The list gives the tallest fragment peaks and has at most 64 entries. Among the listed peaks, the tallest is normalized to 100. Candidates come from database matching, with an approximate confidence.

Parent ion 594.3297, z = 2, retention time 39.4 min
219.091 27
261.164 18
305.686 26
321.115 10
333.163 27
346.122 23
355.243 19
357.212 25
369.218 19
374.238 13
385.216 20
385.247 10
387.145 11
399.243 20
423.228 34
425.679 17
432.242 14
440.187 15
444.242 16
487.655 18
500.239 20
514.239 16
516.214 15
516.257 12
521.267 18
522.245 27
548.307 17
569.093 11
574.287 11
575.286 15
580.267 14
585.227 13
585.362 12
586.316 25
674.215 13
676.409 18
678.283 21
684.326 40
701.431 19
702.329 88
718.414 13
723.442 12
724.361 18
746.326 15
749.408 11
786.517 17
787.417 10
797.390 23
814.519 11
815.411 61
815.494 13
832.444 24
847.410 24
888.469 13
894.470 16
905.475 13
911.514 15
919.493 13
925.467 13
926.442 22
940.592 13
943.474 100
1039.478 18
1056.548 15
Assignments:
357.212,b3 +KDL
444.242,b4 +S
702.329,b6 +EE
815.411,b7 +L
943.474,b8 +Q
1056.548,b9 +I
684.326,b6-H2O
797.390,b7-H2O
925.467,b8-H2O
926.442,b8-NH3
787.417,a7
346.122,internal SEE
Peptide matches:
* KDLSEELQIL, probability 0.98
Modifications: none; Share of listed intensity explained: 33%; Bond coverage: 6 of 9; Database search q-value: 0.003; Organism: Escherichia coli; Precursor neutral mass: 1186.645 Da; Specificity: one end was not made by the enzyme

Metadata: Organisms in this study: Saccharomyces cerevisiae and Escherichia coli str. K-12 substr. W3110. The sample: extract: newly synthesised protein eluate (amino acid-blocked streptavidin beads). The peptides result from digestion with trypsin. The instrument was Bruker Daltonics timsTOF series.